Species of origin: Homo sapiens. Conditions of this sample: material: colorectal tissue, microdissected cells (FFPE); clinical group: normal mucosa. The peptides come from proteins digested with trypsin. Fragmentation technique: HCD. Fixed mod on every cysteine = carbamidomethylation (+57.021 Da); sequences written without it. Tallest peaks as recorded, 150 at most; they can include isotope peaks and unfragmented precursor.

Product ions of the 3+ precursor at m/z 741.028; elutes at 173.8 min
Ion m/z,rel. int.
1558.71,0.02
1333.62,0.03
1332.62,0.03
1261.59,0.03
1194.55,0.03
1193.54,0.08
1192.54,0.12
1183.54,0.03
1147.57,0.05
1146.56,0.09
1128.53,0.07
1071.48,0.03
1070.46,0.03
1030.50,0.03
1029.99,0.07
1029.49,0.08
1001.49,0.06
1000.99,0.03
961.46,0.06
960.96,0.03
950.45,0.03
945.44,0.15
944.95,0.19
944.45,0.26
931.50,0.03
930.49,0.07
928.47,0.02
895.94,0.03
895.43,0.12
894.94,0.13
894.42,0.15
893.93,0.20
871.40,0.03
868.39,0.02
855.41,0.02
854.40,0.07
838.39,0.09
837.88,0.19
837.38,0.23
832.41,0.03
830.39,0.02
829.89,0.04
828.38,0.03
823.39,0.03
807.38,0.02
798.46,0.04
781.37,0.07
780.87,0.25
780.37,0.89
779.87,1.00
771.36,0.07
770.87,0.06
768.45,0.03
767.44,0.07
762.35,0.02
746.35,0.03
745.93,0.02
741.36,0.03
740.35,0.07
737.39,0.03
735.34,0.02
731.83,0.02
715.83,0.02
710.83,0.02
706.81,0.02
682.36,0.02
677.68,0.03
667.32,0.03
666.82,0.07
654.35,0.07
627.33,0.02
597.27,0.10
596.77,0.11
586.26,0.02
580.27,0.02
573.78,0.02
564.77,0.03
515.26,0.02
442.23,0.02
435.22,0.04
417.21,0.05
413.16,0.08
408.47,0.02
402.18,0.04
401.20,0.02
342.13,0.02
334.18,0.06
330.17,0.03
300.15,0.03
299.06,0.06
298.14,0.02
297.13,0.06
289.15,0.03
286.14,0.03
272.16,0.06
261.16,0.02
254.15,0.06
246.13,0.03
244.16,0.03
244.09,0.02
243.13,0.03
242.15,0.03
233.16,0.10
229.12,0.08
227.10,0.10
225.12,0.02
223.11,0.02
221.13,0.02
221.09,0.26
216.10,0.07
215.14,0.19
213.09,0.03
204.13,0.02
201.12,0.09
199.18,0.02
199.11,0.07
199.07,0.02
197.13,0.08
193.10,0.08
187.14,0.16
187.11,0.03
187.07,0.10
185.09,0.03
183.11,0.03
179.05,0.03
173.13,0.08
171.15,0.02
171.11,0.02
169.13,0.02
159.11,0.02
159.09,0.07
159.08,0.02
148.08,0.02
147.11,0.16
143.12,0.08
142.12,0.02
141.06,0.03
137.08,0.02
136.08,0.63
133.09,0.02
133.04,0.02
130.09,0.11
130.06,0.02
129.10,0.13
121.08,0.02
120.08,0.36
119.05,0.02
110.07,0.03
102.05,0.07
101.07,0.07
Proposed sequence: YGLTLDPEADSEYLSRYTK
Match confidence: 0.99
Modifications: none
Calculated monoisotopic mass: 2220.0586 Da
Explained intensity: 68%
Bond coverage: 13 of 18
Annotation:
* 102.05 = immonium E
* 129.10 = y1-H2O
* 130.09 = y1-NH3
* 136.08 = immonium Y
* 137.08 = immonium Y iso1
* 143.12 = int(GL-CO)
* 147.11 = y1
* 159.08 = int(AD-CO)
* 171.11 = int(GL)
* 173.13 = int(LS-CO)
* 183.11 = int(LS-H2O)
* 185.09 = int(DP-CO)
* 187.07 = int(AD)
* 187.14 = int(LT-CO)
* 193.10 = a2
* 197.13 = int(LT-H2O)
* 199.11 = int(PE-CO)
* 201.12 = int(LS)
* 213.09 = int(DP)
* 215.14 = int(LT)
* 221.09 = b2
* 227.10 = int(PE)
* 229.12 = int(LD)
* 254.15 = int(GLT-H2O)
* 272.16 = int(GLT)
* 298.14 = int(PEA)
* 330.17 = int(TLD)
* 334.18 = b3
* 342.13 = int(DPE)
* 413.16 = int(DPEA)
* 417.21 = b4-H2O
* 435.22 = b4
* 573.78 = y9++
* 654.35 = y5
* 666.82 = y11++
* 667.32 = y11++ iso1
* 735.34 = parent-NH3+++
* 767.44 = y6
* 770.87 = y13-H2O++
* 771.36 = y13-NH3++
* 779.87 = y13++
* 780.37 = y13++ iso1
* 780.87 = y13++ iso2
* 781.37 = y13++ iso3
* 828.38 = y14-H2O++
* 837.38 = y14++
* 837.88 = y14++ iso1
* 838.39 = y14++ iso2
* 871.40 = b8-H2O
* 893.93 = y15++
* 894.42 = y15++ iso1
* 930.49 = y7
* 944.45 = y16++
* 944.95 = y16++ iso1
* 1000.99 = y17++
* 1001.49 = y17++ iso1
* 1029.49 = y18++
* 1029.99 = y18++ iso1
* 1146.56 = y9
* 1147.57 = y9 iso1
* 1261.59 = y10
* 1332.62 = y11
* 1333.62 = y11 iso1
* 1558.71 = y13